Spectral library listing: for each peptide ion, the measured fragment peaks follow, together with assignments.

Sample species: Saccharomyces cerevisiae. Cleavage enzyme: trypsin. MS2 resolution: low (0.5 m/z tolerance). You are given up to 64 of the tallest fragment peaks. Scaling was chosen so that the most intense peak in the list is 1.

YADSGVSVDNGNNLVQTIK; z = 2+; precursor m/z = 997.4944
257.17: 0.15
351.21: 0.12
361.27: 0.11 <y3>
386.19: 0.11
407.24: 0.12
430.22: 0.11
449.25: 0.15
463.26: 0.17
466.23: 0.12 <a5>
473.27: 0.14
489.34: 0.58 <y4>
494.23: 0.47 <b5>
496.24: 0.23
566.30: 0.15
575.28: 0.28 <b6-H2O>
588.41: 0.30 <y5>
593.29: 0.69 <b6>
594.30: 0.20 <b6 iso1>
652.32: 0.19
652.34: 0.20 <a7>
662.32: 0.26 <b7-H2O>
680.33: 0.39 <b7>
680.34: 0.12
681.33: 0.11
723.38: 0.12
725.36: 0.13
750.89: 0.13 <y14++>
758.86: 0.12
761.39: 0.12 <b8-H2O>
762.36: 0.13
762.46: 0.13
779.40: 0.55 <b8>
781.39: 0.11
795.35: 0.13
822.42: 0.12
823.47: 0.16
823.97: 0.17
828.43: 0.12
834.47: 0.16
839.79: 0.16
856.43: 0.12
870.94: 0.21
880.48: 0.17 <y17++>
882.44: 0.14
894.43: 0.23 <b9>
897.46: 0.14
915.48: 0.21
923.47: 0.13
925.99: 0.12
955.49: 0.12
980.02: 0.19
980.49: 0.12 <a10>
986.62: 0.12 <y9>
988.55: 0.11 <prec-H2O++>
989.03: 0.47
989.53: 0.73
990.53: 0.13
991.15: 0.12
999.50: 0.86
1000.01: 1.00
1000.50: 0.51
1001.00: 0.17
1005.98: 0.12
1215.69: 0.17 <y11>
ID confidence: 99%

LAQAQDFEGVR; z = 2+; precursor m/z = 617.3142
256.21: 0.05 <y2-H2O>
273.24: 0.06
299.18: 0.07
313.23: 0.36 <b3>
313.25: 0.09
314.23: 0.13
331.25: 0.29 <y3>
332.26: 0.07
367.24: 0.06 <b4-NH3>
384.26: 0.17 <b4>
386.22: 0.05
401.29: 0.15
417.25: 0.08
426.21: 0.16 <y7++>
442.28: 0.08 <y4-H2O>
443.26: 0.06
452.75: 0.06
460.29: 0.33 <y4>
462.29: 0.05
475.79: 0.09
488.27: 0.05
496.28: 0.05
507.78: 0.09
508.27: 0.08
511.33: 0.05
512.32: 0.10 <b5>
516.29: 0.60
516.79: 0.39
525.29: 0.64 <y9++>
525.80: 0.28
533.31: 0.12
559.32: 0.06
560.82: 0.15 <y10++>
561.32: 0.22
565.80: 0.09
573.27: 0.05
607.36: 0.56 <y5>
608.36: 0.23
608.84: 0.23
609.34: 0.20
609.84: 0.07
627.35: 0.06 <b6>
673.41: 0.12
674.41: 0.17
675.41: 0.14
676.40: 0.08
722.39: 1.00 <y6>
723.39: 0.32 <y6 iso1>
786.48: 0.05
787.49: 0.07
788.49: 0.09
789.50: 0.05
833.42: 0.13 <y7-NH3>
834.41: 0.07 <y7-NH3 iso1>
850.45: 0.74 <y7>
851.44: 0.51 <y7 iso1>
852.45: 0.08
904.46: 0.12 <y8-NH3>
921.48: 0.86 <y8>
922.49: 0.46 <y8 iso1>
923.49: 0.06
1032.53: 0.06 <y9-NH3>
1049.54: 0.15 <y9>
1050.55: 0.07 <y9 iso1>
ID confidence: 99%